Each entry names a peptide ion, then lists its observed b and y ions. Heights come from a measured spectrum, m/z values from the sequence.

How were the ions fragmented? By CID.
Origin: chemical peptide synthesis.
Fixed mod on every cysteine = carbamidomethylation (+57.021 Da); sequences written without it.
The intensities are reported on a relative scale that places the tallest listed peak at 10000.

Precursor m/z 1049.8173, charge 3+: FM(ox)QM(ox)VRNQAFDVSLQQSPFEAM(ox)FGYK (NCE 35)
295.111 ... 19 = b2
310.176 ... 79 = y2
331.154 ... 12 = y5^2
367.198 ... 296 = y3
413.191 ... 46 = b6^2
423.170 ... 89 = b3
431.194 ... 46 = y7^2
470.212 ... 190 = b7^2
514.266 ... 581 = y4
534.242 ... 114 = b8^2
553.255 ... 347 = y9^2
569.760 ... 222 = b9^2
570.205 ... 202 = b4
596.771 ... 134 = y10^2
643.294 ... 396 = b10^2
661.301 ... 1362 = y5
669.273 ... 391 = b5
700.808 ... 1061 = b11^2
724.829 ... 422 = y12^2
732.339 ... 1458 = y6
750.342 ... 576 = b12^2
781.371 ... 598 = y13^2
793.858 ... 616 = b13^2
824.887 ... 319 = y14^2
825.375 ... 549 = b6
850.400 ... 1351 = b14^2
861.381 ... 1021 = y7
874.422 ... 445 = y15^2
914.429 ... 3040 = b15^2
931.935 ... 296 = y16^2
939.418 ... 421 = b7
978.459 ... 4858 = b16^2
1005.469 ... 1270 = y17^2
1008.450 ... 1003 = y8
1021.975 ... 10000 = b17^2
1040.988 ... 814 = y18^2
1067.476 ... 288 = b8
1070.501 ... 122 = b18^2
1105.502 ... 6724 = y9
1138.513 ... 598 = b9
1192.534 ... 5938 = y10
1208.557 ... 1181 = b20^2
1240.089 ... 247 = y21^2
1244.075 ... 591 = b21^2
1285.582 ... 1488 = b10
1289.623 ... 198 = y22^2
1317.593 ... 957 = b22^2
1320.593 ... 2290 = y11
1391.127 ... 371 = b23^2
1400.609 ... 712 = b11
1419.638 ... 335 = b24^2
1427.170 ... 202 = y24^2
1448.651 ... 1422 = y12
1499.677 ... 1100 = b12
1500.688 ... 1559 = y25^2
1561.736 ... 421 = y13
1586.709 ... 502 = b13
1648.768 ... 572 = y14
1699.793 ... 911 = b14
1747.836 ... 157 = y15
1827.852 ... 157 = b15
1862.863 ... 28 = y16
1955.910 ... 63 = b16

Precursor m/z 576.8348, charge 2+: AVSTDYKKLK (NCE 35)
171.113 ... 717 = b2
258.145 ... 558 = b3
260.197 ... 850 = y2
340.229 ... 166 = y5^2
359.193 ... 55 = b4
388.292 ... 1365 = y3
397.742 ... 307 = y6^2
447.240 ... 75 = b8^2
448.266 ... 1237 = y7^2
474.219 ... 1838 = b5
491.782 ... 10000 = y8^2
503.782 ... 577 = b9^2
516.387 ... 679 = y4
541.316 ... 1868 = y9^2
637.283 ... 445 = b6
679.450 ... 2930 = y5
765.378 ... 360 = b7
794.477 ... 1862 = y6
893.473 ... 1626 = b8
895.525 ... 1534 = y7
982.557 ... 6665 = y8
1006.557 ... 2776 = b9
1081.625 ... 17 = y9

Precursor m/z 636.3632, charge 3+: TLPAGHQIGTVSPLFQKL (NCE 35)
215.139 ... 479 = b2
260.197 ... 509 = y2
268.166 ... 15 = y4^2
289.158 ... 4 = b6^2
312.192 ... 14 = b3
353.188 ... 18 = b7^2
373.234 ... 184 = y6^2
383.229 ... 31 = b4
388.255 ... 90 = y3
416.750 ... 203 = y7^2
438.240 ... 22 = b9^2
440.250 ... 17 = b5
466.284 ... 136 = y8^2
488.764 ... 141 = b10^2
535.324 ... 239 = y4
538.298 ... 803 = b11^2
545.319 ... 141 = y10^2
581.814 ... 540 = b12^2
601.861 ... 83 = y11^2
648.408 ... 66 = y5
665.890 ... 33 = y12^2
686.883 ... 308 = b14^2
705.368 ... 58 = b7
734.420 ... 54 = y13^2
745.461 ... 696 = y6
760.417 ... 355 = b15^2
762.930 ... 150 = y14^2
798.449 ... 160 = y15^2
818.452 ... 72 = b8
824.446 ... 1434 = b16^2
832.493 ... 1042 = y7
846.975 ... 10000 = y16^2
875.473 ... 58 = b9
903.517 ... 19 = y17^2
931.561 ... 87 = y8
976.521 ... 72 = b10
1032.609 ... 29 = y9
1075.589 ... 110 = b11
1089.630 ... 40 = y10
1162.621 ... 70 = b12
1202.714 ... 4 = y11
1330.773 ... 3 = y12
1524.853 ... 1 = y14